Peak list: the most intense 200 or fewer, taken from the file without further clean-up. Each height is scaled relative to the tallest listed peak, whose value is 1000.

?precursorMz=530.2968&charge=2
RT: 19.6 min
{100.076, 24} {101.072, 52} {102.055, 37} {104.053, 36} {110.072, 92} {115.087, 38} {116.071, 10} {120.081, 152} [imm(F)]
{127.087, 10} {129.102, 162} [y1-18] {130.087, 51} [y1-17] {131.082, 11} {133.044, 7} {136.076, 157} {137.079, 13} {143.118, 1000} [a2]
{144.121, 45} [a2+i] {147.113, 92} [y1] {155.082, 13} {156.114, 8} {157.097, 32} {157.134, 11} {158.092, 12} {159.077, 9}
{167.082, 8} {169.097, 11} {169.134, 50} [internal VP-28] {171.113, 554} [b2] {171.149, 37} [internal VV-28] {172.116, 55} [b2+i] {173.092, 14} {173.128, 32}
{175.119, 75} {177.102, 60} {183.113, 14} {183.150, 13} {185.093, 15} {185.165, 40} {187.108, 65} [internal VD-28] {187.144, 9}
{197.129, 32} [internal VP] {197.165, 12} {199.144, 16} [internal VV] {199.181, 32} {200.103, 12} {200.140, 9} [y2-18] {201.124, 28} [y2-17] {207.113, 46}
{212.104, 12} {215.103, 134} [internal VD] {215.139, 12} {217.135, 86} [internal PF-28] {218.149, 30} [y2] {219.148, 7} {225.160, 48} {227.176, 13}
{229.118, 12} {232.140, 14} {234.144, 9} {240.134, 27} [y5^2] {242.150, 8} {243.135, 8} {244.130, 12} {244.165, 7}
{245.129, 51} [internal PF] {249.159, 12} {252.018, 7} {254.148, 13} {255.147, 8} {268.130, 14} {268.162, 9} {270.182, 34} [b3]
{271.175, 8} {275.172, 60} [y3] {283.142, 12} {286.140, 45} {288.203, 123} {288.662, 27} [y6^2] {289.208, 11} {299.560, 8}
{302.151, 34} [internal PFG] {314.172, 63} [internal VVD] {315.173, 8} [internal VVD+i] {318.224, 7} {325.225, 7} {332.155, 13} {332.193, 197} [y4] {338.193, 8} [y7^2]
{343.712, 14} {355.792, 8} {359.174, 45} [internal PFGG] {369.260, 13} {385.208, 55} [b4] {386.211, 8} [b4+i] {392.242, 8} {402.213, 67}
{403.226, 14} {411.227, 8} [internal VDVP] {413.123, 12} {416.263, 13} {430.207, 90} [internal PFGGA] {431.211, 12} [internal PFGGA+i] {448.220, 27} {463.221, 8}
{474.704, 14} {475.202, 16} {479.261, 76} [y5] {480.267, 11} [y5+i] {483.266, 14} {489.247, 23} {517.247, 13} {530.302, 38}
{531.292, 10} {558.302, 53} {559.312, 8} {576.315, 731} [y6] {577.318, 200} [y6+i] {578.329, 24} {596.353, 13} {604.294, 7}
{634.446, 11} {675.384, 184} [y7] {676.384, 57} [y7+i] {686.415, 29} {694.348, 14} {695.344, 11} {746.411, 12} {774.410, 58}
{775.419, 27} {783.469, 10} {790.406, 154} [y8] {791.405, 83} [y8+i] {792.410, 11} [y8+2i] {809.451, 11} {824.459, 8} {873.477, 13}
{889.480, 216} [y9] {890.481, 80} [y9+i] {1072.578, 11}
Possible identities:
1. AVVDVPFGGAK: 99%
Mods: none | Formula: C49H78N12O14 | Monoisotopic mass: 1058.5760 Da | Precursor mass error: +2.8 ppm | Intensity explained: 71% | Cleavages seen: 9 of 10 | Measured neutral mass: 1058.579 Da | Order taken from the database: A1-V2

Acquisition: The biological material was derived from Homo sapiens. The sample: run type: fraction series; material: post-mortem brain tissue; clinical group: dementia; fraction: ERLIC fraction 04. Fragmentation: HCD.